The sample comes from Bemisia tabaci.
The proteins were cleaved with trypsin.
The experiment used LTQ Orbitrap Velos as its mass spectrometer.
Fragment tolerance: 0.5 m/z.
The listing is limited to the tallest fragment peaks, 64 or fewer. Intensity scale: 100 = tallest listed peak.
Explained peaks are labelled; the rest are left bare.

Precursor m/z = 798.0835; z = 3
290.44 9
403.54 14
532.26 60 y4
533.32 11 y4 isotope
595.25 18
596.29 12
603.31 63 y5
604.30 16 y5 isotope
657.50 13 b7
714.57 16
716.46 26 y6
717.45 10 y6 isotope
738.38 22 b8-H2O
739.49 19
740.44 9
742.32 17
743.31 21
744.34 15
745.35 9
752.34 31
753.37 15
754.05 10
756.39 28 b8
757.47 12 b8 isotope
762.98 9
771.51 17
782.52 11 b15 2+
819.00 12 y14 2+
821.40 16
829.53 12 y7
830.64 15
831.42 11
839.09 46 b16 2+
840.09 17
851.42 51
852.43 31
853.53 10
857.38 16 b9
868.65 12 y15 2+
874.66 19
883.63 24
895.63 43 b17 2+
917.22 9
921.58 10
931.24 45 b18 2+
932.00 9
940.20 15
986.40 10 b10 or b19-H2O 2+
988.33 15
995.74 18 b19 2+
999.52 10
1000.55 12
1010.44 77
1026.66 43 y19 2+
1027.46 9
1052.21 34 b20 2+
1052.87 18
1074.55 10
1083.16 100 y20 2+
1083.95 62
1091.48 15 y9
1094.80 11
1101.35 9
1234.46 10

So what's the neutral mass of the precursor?
From (m/z − 1.00728) × 3 we get 2391.229 Da.

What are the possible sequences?
NIISSAAVTESDIDFLLAELDR (confidence 99%)

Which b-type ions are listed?
b7, b8, b9, b15, b16, b17, b18, b19 and b20.